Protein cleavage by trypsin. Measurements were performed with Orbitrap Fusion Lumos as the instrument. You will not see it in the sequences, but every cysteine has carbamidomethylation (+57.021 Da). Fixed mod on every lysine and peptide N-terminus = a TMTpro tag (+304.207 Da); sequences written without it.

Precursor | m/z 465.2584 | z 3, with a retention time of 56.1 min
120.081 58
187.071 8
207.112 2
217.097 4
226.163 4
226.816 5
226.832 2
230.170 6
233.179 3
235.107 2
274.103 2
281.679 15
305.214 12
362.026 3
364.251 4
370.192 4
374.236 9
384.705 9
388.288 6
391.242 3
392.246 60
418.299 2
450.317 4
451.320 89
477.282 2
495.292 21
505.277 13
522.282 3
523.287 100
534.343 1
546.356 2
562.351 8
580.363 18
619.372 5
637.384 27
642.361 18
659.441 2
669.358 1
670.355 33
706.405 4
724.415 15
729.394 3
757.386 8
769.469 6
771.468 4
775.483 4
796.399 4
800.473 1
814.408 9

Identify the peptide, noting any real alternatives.
SMFSGEK
Estimated probability: 99%

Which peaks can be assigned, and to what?
y1 at 451.320, y1^2+ at 226.163, y2 at 580.363, y3 at 637.384, y4 at 724.415, b1 at 392.246, b2 at 523.287, b3 at 670.355, b4 at 757.386, b5 at 814.408, y2-18 at 562.351, y2-18^2+ at 281.679, y3-18 at 619.372, y4-18 at 706.405, b2-18 at 505.277, b5-18 at 796.399, a1 at 364.251, a2 at 495.292, a3 at 642.361, a4 at 729.394, int GE at 187.071, int FS-28 at 207.112, int FS-18 at 217.097, int FS at 235.107, int SGE at 274.103, imm F at 120.081, tag ion at 305.214

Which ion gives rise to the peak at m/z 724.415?
Ion: y4. m/z: 724.415. Corresponds to the last 4 residues (SGEK), charge 1+.

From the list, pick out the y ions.
y1, y2, y3 and y4.